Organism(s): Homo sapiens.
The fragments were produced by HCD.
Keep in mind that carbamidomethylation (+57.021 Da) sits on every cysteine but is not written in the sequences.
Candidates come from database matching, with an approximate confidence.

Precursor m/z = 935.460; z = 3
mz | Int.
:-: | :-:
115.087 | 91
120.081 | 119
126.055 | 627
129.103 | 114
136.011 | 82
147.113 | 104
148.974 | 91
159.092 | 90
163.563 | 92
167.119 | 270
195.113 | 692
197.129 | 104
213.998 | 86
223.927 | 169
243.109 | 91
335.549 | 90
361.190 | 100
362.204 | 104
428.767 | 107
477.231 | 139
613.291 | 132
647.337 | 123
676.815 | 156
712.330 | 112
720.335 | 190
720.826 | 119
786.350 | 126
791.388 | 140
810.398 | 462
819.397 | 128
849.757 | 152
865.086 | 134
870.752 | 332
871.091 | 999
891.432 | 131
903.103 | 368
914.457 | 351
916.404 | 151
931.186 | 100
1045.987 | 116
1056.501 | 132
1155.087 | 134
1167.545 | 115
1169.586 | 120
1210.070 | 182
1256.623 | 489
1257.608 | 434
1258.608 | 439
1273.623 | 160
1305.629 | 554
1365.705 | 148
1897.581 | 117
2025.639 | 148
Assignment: PPPPPPEYGPHADSPVLM[+15.9949]VYGLDQSK (fairly high, 90%)
PTMs: oxidation on M18 | Elemental formula: C128H190N30O39S | Theoretical neutral mass: 2803.3527 Da | Backbone bonds with an ion: 11 of 25 | Order not fixed by the main ion series: P3-D13, P15-V16, M18-V19, G21-L22, Q24-S25
Assignments: y1-H2O = 129.103, y1 = 147.113, a2 = 167.119, b2 = 195.113, y3 = 362.204, y4 = 477.231, y6 = 647.337, b13++ = 676.815, b14++ = 720.335, y7 = 810.398, y24+++ = 870.752, y24+++ M+1 = 871.091, y25+++ = 903.103, y9 = 1056.501, y10 = 1169.586, y24-CH4SO++ = 1273.623, y24++ = 1305.629, y12 = 1365.705